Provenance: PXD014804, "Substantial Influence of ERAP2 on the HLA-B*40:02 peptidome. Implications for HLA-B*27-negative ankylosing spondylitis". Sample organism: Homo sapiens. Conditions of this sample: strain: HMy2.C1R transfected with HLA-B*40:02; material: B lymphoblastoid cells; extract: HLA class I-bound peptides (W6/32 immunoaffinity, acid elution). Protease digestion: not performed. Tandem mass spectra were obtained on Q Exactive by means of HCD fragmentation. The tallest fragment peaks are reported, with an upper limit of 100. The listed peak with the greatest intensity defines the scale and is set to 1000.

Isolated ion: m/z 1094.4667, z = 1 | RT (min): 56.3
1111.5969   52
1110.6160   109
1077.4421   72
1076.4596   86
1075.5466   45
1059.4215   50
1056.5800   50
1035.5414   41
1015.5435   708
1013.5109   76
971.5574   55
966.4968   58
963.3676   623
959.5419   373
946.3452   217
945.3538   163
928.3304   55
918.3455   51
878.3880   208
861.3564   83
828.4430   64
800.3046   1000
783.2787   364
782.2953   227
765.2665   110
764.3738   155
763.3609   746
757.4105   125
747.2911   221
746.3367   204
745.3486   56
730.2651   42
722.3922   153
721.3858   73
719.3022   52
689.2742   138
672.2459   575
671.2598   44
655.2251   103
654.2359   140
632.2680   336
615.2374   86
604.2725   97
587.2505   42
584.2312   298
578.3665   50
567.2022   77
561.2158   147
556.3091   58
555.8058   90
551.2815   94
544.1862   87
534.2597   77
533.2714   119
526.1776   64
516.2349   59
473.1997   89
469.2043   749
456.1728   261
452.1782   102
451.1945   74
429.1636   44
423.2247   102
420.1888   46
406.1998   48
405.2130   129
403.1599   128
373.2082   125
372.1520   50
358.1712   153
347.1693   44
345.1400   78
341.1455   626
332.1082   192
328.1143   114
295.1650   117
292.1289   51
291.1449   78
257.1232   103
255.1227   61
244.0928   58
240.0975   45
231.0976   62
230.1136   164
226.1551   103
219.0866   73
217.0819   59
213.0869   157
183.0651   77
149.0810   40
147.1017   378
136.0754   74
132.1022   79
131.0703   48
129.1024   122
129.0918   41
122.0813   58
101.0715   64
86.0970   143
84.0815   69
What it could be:
- SEDPDQQYL	99%
Elemental formula: C46H67N11O20
Intensity explained: 57%
Backbone bonds with an ion: 7 of 8
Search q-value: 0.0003
Measured neutral mass: 1093.459 Da
Fragment matches:
* 86.0970 = imm(L/I)
* 101.0715 = imm(Q)
* 132.1022 = y1
* 136.0754 = imm(Y)
* 217.0819 = b2
* 295.1650 = y2
* 328.1143 = int DPD
* 332.1082 = b3
* 341.1455 = int PDQ
* 372.1520 = int DQQ
* 405.2130 = y3-H2O
* 420.1888 = int QQY
* 423.2247 = y3
* 429.1636 = b4
* 456.1728 = int DPDQ
* 469.2043 = int PDQQ
* 526.1776 = b5-H2O
* 533.2714 = y4-H2O
* 534.2597 = y4-NH3
* 544.1862 = b5
* 551.2815 = y4
* 632.2680 = int PDQQY
* 654.2359 = b6-H2O
* 655.2251 = b6-NH3
* 672.2459 = b6
* 745.3486 = y6-H2O
* 746.3367 = y6-NH3
* 763.3609 = y6
* 782.2953 = b7-H2O
* 783.2787 = b7-NH3
* 800.3046 = b7
* 861.3564 = y7-NH3
* 878.3880 = y7
* 945.3538 = b8-H2O
* 946.3452 = b8-NH3
* 963.3676 = b8
* 1076.4596 = parent-H2O
* 1077.4421 = parent-NH3